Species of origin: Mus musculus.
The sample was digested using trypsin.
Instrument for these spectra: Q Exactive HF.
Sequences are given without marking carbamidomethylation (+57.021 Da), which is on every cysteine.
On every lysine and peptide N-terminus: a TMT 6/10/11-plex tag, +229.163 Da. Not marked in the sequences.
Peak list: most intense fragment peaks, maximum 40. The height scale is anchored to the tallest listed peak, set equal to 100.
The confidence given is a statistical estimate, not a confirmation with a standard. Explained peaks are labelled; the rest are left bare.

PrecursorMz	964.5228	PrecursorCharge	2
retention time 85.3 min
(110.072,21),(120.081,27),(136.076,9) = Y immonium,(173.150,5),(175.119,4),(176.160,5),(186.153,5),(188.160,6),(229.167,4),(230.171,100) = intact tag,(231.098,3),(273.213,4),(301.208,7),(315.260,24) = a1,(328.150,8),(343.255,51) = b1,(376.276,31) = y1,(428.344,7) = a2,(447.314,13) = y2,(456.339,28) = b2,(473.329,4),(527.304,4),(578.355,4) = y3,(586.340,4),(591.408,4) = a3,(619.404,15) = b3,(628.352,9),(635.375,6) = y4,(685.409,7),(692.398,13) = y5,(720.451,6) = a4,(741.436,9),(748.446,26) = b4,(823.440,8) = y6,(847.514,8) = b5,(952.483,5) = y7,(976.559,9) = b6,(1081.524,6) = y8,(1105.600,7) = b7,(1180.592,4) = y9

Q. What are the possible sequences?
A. LIYEVEEMGGMAK
How sure: 0.99

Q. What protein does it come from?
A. Methylmalonyl-CoA mutase, mitochondrial (Mmut, P16332), residues 443 to 455.

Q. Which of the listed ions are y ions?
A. y1, y2, y3, y4, y5, y6, y7, y8 and y9.